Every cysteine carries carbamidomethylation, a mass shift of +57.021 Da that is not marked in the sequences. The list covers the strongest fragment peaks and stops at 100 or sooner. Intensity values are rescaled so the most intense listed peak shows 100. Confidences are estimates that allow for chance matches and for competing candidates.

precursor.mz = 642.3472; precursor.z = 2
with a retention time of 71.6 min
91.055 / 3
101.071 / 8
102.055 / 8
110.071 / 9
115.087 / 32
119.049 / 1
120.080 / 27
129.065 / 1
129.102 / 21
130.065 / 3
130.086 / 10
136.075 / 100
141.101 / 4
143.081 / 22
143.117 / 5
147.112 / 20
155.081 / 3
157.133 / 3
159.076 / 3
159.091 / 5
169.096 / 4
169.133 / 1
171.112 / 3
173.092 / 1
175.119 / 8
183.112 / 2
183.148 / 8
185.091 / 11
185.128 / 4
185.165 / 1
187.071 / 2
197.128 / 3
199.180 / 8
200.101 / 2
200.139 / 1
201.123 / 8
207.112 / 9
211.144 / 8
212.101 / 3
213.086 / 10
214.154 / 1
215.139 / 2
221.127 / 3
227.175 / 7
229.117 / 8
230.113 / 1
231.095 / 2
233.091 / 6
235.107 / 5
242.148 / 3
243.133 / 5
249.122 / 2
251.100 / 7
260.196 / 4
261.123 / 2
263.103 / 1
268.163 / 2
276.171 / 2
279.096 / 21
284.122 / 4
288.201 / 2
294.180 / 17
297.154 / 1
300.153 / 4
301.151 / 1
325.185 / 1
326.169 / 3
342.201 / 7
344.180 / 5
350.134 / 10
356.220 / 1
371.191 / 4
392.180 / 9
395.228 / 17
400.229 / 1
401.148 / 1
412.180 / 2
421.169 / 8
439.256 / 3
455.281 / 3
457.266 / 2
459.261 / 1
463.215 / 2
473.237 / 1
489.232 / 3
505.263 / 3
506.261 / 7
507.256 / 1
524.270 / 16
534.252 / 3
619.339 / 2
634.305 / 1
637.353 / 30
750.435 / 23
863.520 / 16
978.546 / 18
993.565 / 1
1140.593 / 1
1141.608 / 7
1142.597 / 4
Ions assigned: y1 +K (147.11), y2 +F (294.18), y3 +T (395.23), y4 +E (524.27), y5 +L (637.35), y6 +I (750.44), y7 +L (863.52), y8 +D (978.55), y9 +Y (1141.61), b2 +AA (143.08), b4 +YD (421.17), b5 +L (534.25), y1-H2O (129.10), y1-NH3 (130.09), y2-H2O (276.17), y4-H2O (506.26), y5-H2O (619.34), a2 (115.09), LI-CO internal (199.18), DL-CO internal (201.12), AY-CO internal (207.11), ET-H2O internal (213.09), LE-CO internal (215.14), TF-CO internal (221.13), LI internal (227.18), DL internal (229.12), ET internal (231.10), AY internal (235.11), LE internal (243.13), TF internal (249.12), YD-CO internal (251.10), YD internal (279.10), LET-H2O internal (326.17), DLI internal (342.20), LET internal (344.18), AYD internal (350.13), YDL internal (392.18), DLIL internal (455.28), ILET internal (457.27), AYDL internal (463.22), YDLI internal (505.26), imm(E) (102.06), imm(F) (120.08), imm(Y) (136.08)
Interpretation: AAYDLILETFK - 99%
PTMs: none
Matched intensity: 76%
Bond coverage: 9 of 10
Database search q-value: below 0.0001
Order not shown by the fragments: none

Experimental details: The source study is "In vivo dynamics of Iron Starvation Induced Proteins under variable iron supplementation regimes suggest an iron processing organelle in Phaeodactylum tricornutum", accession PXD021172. The sample derives from Phaeodactylum tricornutum. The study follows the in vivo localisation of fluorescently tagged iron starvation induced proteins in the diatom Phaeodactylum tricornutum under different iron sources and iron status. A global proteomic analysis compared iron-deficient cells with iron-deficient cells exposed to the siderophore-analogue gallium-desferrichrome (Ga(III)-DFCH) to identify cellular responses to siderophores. Recorded for this sample: material: cells. Digested with trypsin. Recorded on Q Exactive Plus.